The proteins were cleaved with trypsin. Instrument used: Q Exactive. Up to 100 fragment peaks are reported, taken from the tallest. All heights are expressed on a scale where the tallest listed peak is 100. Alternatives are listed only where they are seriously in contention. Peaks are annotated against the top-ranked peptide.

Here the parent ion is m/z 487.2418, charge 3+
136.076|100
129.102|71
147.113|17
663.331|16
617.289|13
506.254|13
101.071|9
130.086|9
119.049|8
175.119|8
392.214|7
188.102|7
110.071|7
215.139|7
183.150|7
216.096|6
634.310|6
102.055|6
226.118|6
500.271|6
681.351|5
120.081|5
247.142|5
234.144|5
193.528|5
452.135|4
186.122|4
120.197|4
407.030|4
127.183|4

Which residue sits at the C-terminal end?
Lysine, i.e. K.

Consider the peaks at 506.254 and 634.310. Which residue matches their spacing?
Observed 128.056, residue mass 128.059, matched to glutamine (Q).

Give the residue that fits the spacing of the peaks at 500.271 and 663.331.
gap=163.060; residue=tyrosine (Y); residue mass=163.063

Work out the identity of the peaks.
147.113 = y1, 234.144 = y2, 392.214 = y4, 506.254 = y5, 634.310 = y6, 500.271 = b4, 663.331 = b5, 129.102 = y1-H2O, 130.086 = y1-NH3, 617.289 = y6-NH3, 188.102 = internal-NT-CO, 216.096 = internal-NT, 101.071 = immonium Q, 102.055 = immonium E, 136.076 = immonium Y

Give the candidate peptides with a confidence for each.
1. KLEEYYQNTGSK (99%)

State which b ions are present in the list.
b4 and b5.

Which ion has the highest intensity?
The ion at m/z 136.076 is immonium Y, corresponding to the immonium ion of tyrosine.

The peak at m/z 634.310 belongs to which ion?
m/z 634.310 = y6; the last 6 residues (QNTGSK), charge 1+.

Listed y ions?
y1, y2, y4, y5 and y6.